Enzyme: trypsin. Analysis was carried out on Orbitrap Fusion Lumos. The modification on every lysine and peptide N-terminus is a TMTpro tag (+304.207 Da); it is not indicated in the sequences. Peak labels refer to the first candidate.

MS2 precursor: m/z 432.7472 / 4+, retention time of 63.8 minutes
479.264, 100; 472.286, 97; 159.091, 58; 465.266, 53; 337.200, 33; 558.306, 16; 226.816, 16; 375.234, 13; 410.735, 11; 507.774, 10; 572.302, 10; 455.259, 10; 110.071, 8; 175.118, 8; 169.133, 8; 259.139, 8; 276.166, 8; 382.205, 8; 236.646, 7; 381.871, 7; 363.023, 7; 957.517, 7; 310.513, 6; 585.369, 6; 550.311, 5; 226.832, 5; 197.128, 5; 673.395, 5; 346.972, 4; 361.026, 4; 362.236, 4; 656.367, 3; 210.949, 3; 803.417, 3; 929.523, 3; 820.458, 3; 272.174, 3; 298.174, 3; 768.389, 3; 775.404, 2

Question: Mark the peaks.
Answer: y1 175.12, y2 276.17, y3 375.23, y4 472.29, y4++ 236.65, y5 585.37, b3 673.40, b3++ 337.20, b4 820.46, b4++ 410.74, b5 957.52, b5++ 479.26, b6++ 572.30, b6+++ 381.87, y2-NH3 259.14, y4-NH3 455.26, b3-NH3 656.37, a5 929.52, int(PV-CO) 169.13, int(PV) 197.13, int(PVT) 298.17, immonium H 110.07, immonium W 159.09, b6+++ iso1 382.21

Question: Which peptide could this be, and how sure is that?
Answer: RPDFHWIPVTR
ID confidence: 0.99

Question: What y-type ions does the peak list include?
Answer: y1, y2, y3, y4 and y5.